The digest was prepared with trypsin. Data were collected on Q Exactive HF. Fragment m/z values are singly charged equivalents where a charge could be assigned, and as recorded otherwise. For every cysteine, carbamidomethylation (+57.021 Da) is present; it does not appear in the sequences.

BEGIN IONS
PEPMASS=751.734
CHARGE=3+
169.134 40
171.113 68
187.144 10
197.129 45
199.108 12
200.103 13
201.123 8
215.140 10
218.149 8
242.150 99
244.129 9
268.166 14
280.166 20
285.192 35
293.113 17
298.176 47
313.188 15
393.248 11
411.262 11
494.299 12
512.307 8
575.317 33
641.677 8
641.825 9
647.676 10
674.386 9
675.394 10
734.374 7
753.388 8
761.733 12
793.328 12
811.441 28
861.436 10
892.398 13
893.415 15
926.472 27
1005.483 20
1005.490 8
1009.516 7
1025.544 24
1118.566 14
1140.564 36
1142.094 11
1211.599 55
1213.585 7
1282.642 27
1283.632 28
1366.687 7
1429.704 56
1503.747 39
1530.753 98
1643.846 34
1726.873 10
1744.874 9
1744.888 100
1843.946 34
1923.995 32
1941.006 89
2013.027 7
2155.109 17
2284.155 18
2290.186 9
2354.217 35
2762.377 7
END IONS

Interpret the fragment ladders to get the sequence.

Precursor record: m/z 751.734 | charge 3+ | neutral mass 2252.180 Da.

y ions: C-terminus first, starting mass water plus a proton (19.018):
y2 218.149: +199.131 = possibly A + K (order not shown)
y 575.317: +357.168 = a gap, left open
y 674.386: +99.069 = V
y 811.441: +137.055 = H
y 926.472: +115.031 = D
y 1025.544: +99.072 = V
y 1140.564: +115.020 = D
y 1211.599: +71.035 = A
y 1282.642: +71.043 = A
y 1429.704: +147.062 = F
y 1530.753: +101.049 = T
y 1643.846: +113.093 = L/I
y 1744.888: +101.042 = T
y 1843.946: +99.058 = V
y 1941.006: +97.060 = P
Going from the last y ion to the whole peptide (MH+): 312.18 = a gap, left open

b series (read from the N-terminus; start 1.007, a proton):
b2 171.113: +170.106 = possibly A + V, or G + L/I (order not shown)
b3 242.150: +71.037 = A
b4 313.188: +71.038 = A

Combined: [170.106]AAPVTLTFAADVDHV[357.168][199.131]. These steps give only the mass of each gap. L is written for L/I.

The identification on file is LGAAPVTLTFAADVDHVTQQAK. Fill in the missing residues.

The gap of 170.106 is LG, calculated 170.106.
The gap of 357.168 is TQQ, calculated 357.165.
The gap of 199.131 is AK, calculated 199.132.
Its calculated mass is 2252.180 Da, and the precursor gives 2252.180.

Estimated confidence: very strong
Fragment annotation: 169.134 is int. PV-CO; 171.113 is b2; 187.144 is int. TL-CO; 197.129 is int. PV; 200.103 is int. QA; 201.123 is y2-NH3; 215.140 is int. TL; 218.149 is y2; 242.150 is b3; 268.166 is int. APV; 280.166 is int. PVT-H2O; 285.192 is a4; 298.176 is int. PVT; 313.188 is b4; 411.262 is int. PVTL; 512.307 is int. PVTLT; 575.317 is y5; 641.825 is y12^2; 674.386 is y6; 811.441 is y7; 926.472 is y8; 1009.516 is b20-H2O^2; 1025.544 is y9; 1140.564 is y10; 1211.599 is y11; 1282.642 is y12; 1429.704 is y13; 1530.753 is y14; 1643.846 is y15; 1726.873 is y16-H2O; 1744.888 is y16; 1843.946 is y17; 1923.995 is y18-NH3; 1941.006 is y18